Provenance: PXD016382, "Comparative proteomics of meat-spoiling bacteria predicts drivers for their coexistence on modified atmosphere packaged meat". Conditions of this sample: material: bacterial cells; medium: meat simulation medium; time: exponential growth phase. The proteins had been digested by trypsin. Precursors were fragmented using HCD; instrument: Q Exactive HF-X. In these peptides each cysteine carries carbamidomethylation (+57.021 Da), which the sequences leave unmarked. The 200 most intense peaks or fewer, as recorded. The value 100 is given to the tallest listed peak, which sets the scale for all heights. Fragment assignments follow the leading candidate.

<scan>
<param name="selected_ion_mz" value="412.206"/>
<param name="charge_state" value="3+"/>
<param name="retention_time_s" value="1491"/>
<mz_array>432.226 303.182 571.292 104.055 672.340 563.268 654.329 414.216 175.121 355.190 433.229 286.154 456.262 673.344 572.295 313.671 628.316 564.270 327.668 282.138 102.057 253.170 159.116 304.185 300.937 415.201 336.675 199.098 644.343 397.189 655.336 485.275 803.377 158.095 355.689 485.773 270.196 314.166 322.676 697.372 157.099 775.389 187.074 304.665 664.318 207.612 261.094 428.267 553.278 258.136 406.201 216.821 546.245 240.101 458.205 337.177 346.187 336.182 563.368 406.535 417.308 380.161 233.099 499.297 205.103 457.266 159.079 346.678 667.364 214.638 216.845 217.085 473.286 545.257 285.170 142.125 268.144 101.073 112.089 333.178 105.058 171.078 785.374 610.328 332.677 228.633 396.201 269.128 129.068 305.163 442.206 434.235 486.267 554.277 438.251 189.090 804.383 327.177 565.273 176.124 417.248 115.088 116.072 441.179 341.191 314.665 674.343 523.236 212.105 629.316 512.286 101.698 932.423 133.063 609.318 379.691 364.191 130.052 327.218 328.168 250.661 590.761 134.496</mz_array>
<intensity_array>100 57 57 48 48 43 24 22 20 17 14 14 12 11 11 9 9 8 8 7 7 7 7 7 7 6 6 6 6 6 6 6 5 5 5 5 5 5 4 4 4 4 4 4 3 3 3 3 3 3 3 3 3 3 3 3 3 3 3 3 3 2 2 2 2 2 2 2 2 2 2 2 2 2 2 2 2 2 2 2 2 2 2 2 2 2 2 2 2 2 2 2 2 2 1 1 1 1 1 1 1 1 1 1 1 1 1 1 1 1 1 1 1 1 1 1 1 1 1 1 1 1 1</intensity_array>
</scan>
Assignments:
mz,ion
175.121,y1 +R
303.182,y2 +Q
432.226,y3 +E
563.268,y4 +M
282.138,y4++
664.318,y5 +T
270.196,b2 +LR
327.218,b3 +G
456.262,b4 +E
228.633,b4++
571.292,b5 +D
672.340,b6 +T
336.675,b6++
803.377,b7 +M
932.423,b8 +E
158.095,y1-NH3
285.170,y2-H2O
286.154,y2-NH3
414.216,y3-H2O
415.201,y3-NH3
207.612,y3-H2O++
545.257,y4-H2O
546.245,y4-NH3
253.170,b2-NH3
438.251,b4-H2O
553.278,b5-H2O
654.329,b6-H2O
327.668,b6-H2O++
785.374,b7-H2O
458.205,b8-NH3++
428.267,a4
644.343,a6
775.389,a7
406.201,precursor-H2O+++
159.079,int. GE-CO
187.074,int. GE
189.090,int. DT-CO
205.103,int. TM-CO
217.085,int. DT
233.099,int. TM
261.094,int. ME
101.073,Q immonium
102.057,E immonium
104.055,M immonium
112.089,R-NH3 immonium
105.058,M immonium isotope
176.124,y1 isotope
304.185,y2 isotope
328.168,b6-H2O++ isotope
337.177,b6++ isotope
406.535,precursor-H2O+++ isotope
433.229,y3 isotope
434.235,y3 2nd isotope
457.266,b4 isotope
554.277,b5-H2O isotope
564.270,y4 isotope
565.273,y4 2nd isotope
572.295,b5 isotope
655.336,b6-H2O isotope
673.344,b6 isotope
674.343,b6 2nd isotope
804.383,b7 isotope
Candidate: LRGEDTMEQR
Confidence: very high, 99%
Theoretical neutral mass: 1233.5772 Da | Bonds covered: 8 of 9 | Observed mass: 1233.596 Da | Residues the ladder does not order: L1-R2